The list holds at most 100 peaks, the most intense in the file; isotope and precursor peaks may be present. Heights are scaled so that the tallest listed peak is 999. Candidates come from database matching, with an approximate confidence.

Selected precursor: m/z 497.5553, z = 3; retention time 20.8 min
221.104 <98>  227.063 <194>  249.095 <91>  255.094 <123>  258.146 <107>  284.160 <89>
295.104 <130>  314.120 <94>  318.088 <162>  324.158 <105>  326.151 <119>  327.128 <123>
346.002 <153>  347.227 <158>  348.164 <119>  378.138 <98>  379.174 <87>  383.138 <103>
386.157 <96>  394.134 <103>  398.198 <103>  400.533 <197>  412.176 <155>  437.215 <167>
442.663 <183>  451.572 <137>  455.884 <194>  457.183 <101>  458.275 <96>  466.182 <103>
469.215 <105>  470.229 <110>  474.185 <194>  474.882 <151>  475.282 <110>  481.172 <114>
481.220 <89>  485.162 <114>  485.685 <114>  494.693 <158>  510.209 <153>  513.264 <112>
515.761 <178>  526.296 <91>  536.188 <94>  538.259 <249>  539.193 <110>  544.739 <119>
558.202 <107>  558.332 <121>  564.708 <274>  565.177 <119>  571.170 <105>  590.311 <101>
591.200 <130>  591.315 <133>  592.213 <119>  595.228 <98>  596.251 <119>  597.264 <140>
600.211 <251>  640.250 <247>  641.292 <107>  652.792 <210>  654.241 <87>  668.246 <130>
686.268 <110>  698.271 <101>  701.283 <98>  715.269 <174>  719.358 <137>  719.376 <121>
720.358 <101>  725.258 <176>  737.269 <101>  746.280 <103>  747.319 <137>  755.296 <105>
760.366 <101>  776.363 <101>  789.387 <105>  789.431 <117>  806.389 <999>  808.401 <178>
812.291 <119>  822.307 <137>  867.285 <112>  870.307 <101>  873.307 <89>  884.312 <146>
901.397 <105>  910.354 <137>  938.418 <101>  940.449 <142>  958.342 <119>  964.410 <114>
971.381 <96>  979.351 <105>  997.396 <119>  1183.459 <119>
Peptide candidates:
#1 WTEHMSEDQTVK, very likely, 90%
Molecular formula: C63H95N17O23S | Precursor error: -4.5 ppm | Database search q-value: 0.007 | Stretches of unproven order: T2-H4, T10-K12
Fragment assignments: 347.227 = y3 | 475.282 = y4 | 590.311 = y5 | 719.358 = y6 | 806.389 = y7 | 469.215 = y8(2+) | 652.792 = y11(2+) | 720.358 = y6 isotope

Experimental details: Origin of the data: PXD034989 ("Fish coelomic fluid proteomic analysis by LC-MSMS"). The digestion used trypsin. Mass spectrometer: timsTOF Pro.